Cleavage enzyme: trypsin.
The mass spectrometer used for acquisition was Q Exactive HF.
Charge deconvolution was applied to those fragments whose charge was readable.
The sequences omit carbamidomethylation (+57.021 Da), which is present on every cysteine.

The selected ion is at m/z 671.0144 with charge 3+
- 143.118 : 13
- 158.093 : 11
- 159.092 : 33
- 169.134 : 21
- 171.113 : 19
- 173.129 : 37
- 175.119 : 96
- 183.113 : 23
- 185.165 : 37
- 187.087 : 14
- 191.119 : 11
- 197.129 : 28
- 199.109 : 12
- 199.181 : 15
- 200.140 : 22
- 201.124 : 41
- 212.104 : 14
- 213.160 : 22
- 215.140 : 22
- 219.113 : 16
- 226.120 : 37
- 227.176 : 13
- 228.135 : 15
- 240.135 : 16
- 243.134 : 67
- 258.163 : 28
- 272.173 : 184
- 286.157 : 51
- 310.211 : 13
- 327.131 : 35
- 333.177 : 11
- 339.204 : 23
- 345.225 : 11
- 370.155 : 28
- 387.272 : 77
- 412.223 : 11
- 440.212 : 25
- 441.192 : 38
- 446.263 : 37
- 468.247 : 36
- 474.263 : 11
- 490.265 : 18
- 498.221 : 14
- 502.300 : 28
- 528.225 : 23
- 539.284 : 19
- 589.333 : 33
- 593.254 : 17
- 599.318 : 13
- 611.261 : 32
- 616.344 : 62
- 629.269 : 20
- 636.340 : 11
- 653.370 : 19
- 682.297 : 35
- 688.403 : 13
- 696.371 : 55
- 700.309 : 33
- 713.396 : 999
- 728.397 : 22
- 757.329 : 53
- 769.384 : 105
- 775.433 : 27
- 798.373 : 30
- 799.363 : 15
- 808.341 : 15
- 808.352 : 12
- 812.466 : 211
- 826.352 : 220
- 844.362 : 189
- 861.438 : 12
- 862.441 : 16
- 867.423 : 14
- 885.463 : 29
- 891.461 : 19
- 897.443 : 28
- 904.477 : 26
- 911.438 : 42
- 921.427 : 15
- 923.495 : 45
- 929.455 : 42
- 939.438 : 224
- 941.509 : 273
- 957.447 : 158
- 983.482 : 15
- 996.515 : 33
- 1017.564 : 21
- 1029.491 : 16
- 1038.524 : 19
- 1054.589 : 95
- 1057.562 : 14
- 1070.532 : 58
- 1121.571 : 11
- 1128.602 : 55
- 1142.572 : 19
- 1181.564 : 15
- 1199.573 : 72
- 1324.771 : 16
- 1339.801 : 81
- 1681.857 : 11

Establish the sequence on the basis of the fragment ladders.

For precursor m/z 671.0144 and charge 3+: neutral mass 2010.021 Da.

y series, C-terminal end first, starting from the mass of water plus a proton (19.018):
y1 175.119: +156.101 = R
y3 387.272: +212.153 = a gap (could be L/I + V, in either order)
y4 502.300: +115.028 = D
y5 616.344: +114.044 = N
y6 713.396: +97.052 = P
y7 812.466: +99.070 = V
y8 941.509: +129.043 = E
y9 1054.589: +113.080 = L/I
From the final y ion to the whole peptide (MH+): 956.44 = a stretch of undetermined residues

b series, reading in from the N-terminus, initial value a proton (1.007):
b? 370.155: +369.148 = a stretch of undetermined residues
b? 441.192: +71.037 = A
b? 528.225: +87.033 = S
b? 629.269: +101.044 = T
b? 700.309: +71.040 = A
b? 757.329: +57.020 = G
b? 844.362: +87.033 = S
b? 957.447: +113.085 = L/I
b? 1070.532: +113.085 = L/I
b? 1199.573: +129.041 = E

Combined: <gap 369.148>ASTAGSLLEVPND<gap 212.153>R. These steps give only the mass of each gap. Mass does not tell L from I, so L stands for either.

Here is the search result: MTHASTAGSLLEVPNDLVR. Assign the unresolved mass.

MTH accounts for the 369.148 gap (calc. 369.147).
LV accounts for the 212.153 gap (calc. 212.152).
Whole peptide: calculated 2010.020 Da, measured 2010.021.

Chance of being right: 99%
Fragment assignments: y(1)-NH3 = 158.093 | internal VP-CO = 169.134 | internal SL-CO = 173.129 | y(1) = 175.119 | internal SL-H2O = 183.113 | internal LV-CO = 185.165 | internal VP = 197.129 | internal LL-CO = 199.181 | internal SL = 201.124 | internal PN = 212.104 | internal LV = 213.160 | internal LE-CO = 215.140 | internal LL = 227.176 | internal LE = 243.134 | internal PND = 327.131 | b(3) = 370.155 | y(3) = 387.272 | internal EVPN = 440.212 | b(4) = 441.192 | y(4) = 502.300 | b(5) = 528.225 | internal PNDLV = 539.284 | y(5)-NH3 = 599.318 | b(6)-H2O = 611.261 | y(5) = 616.344 | b(6) = 629.269 | b(7)-H2O = 682.297 | y(6)-NH3 = 696.371 | b(7) = 700.309 | y(6) = 713.396 | b(8) = 757.329 | y(7) = 812.466 | b(9)-H2O = 826.352 | b(9) = 844.362 | y(8)-H2O = 923.495 | a(10) = 929.455 | b(10)-H2O = 939.438 | y(8) = 941.509 | b(10) = 957.447 | y(9) = 1054.589 | b(11) = 1070.532 | b(12)-H2O = 1181.564 | b(12) = 1199.573